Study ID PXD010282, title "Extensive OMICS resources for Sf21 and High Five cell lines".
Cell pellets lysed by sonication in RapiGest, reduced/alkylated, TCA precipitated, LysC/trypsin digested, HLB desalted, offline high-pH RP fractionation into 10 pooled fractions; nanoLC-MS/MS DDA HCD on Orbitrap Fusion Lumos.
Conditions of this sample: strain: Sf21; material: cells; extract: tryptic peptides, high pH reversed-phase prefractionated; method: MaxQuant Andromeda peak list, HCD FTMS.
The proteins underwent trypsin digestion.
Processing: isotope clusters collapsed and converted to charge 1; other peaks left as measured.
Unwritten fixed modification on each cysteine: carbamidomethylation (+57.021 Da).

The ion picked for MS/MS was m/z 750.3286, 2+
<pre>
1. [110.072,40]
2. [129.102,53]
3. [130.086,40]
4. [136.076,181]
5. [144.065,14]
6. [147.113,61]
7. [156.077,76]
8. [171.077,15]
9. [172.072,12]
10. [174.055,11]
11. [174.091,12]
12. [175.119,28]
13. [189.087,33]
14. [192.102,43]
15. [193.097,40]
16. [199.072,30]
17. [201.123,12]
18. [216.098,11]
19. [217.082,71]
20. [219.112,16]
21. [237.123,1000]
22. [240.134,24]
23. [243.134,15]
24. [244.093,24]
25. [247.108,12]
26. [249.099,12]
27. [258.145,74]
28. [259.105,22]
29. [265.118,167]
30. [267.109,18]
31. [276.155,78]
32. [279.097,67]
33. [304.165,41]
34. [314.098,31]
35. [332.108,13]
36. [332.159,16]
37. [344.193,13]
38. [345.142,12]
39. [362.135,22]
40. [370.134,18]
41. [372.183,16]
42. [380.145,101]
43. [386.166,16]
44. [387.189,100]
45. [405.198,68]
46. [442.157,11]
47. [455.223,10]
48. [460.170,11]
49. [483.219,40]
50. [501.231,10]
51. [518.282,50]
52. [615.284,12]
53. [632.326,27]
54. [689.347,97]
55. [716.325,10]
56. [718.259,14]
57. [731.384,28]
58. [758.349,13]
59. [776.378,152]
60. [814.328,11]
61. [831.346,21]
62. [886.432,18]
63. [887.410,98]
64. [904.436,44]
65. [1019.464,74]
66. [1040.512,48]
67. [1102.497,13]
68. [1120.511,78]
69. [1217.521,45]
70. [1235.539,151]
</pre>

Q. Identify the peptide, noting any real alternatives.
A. TYDTDQSGNIEEK
Confidence: near certain

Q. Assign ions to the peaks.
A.
mz,ion
237.123,a2
136.076,Y immonium
265.118,b2
776.378,y7
1235.539,y11
380.145,b3
387.189,y3-H2O
887.410,y8-NH3
689.347,y6
276.155,y2
1120.511,y10
258.145,y2-H2O
1019.464,y9
217.082,int DT
405.198,y3
279.097,int YD
147.113,y1
129.102,y1-H2O
518.282,y4
1217.521,y11-H2O
904.436,y8
130.086,y1-NH3
189.087,int DT-CO
314.098,int DTD-H2O
199.072,int DT-H2O
632.326,y5
244.093,int DQ
259.105,int SGN
362.135,b3-H2O
886.432,y8-H2O
243.134,int IE
1102.497,y10-H2O
332.108,int DTD
172.072,int GN
247.108,b2-H2O
345.142,int TDQ
460.170,int DTDQ
216.098,int QS
501.231,y9-H2O++